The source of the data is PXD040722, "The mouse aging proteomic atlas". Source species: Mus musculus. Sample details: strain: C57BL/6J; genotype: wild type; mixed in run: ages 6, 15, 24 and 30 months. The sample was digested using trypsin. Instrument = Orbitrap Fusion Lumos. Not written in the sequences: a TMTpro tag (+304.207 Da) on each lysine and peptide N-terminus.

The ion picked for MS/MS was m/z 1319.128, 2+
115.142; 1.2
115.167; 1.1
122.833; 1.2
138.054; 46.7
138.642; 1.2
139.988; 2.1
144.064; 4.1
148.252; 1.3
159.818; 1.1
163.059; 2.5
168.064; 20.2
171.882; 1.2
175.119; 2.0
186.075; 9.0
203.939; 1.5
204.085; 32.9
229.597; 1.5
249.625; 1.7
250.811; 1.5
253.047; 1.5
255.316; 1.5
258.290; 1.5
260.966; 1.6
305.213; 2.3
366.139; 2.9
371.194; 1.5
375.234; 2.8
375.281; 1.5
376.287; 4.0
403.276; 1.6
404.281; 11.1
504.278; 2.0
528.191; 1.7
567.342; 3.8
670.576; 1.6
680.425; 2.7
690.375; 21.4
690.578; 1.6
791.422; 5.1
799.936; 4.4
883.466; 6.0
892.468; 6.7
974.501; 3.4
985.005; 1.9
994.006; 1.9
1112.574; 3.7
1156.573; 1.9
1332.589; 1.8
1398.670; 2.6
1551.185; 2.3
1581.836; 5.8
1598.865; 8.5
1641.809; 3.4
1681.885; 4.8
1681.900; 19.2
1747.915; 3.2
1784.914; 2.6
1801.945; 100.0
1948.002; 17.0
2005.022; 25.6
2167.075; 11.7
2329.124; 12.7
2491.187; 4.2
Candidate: VYIN[Glycan:HexNAc2Hex3Fuc1]DSVELSR (90%)
Modifications: an N-glycan of composition HexNAc2Hex3Fuc1 on N4 | Formula: C104[13C]7H182N18[15N]2O52 | Calculated monoisotopic mass: 2636.2388 Da | Share of listed intensity explained: 79% | Bonds covered: 7 of 10 | Species: Mus musculus | Observed mass: 2636.241 Da
Annotation: 138.054 [HexNAc fragment], 144.064 [HexNAc fragment], 168.064 [HexNAc-2H2O], 175.119 [y1], 186.075 [HexNAc-H2O], 204.085 [HexNAc], 305.213 [intact tag], 366.139 [HexHexNAc], 375.234 [y3], 376.287 [a1], 404.281 [b1], 504.278 [y4], 528.191 [Hex2HexNAc], 567.342 [b2], 680.425 [b3], 690.375 [y6], 799.936 [Y0^2], 892.468 [b5-17], 974.501 [Y1+Fuc^2], 1598.865 [Y0], 1801.945 [Y1], 1948.002 [Y1+Fuc], 2005.022 [Y2], 2167.075 [Y3], 2329.124 [Y4], 2491.187 [Y5]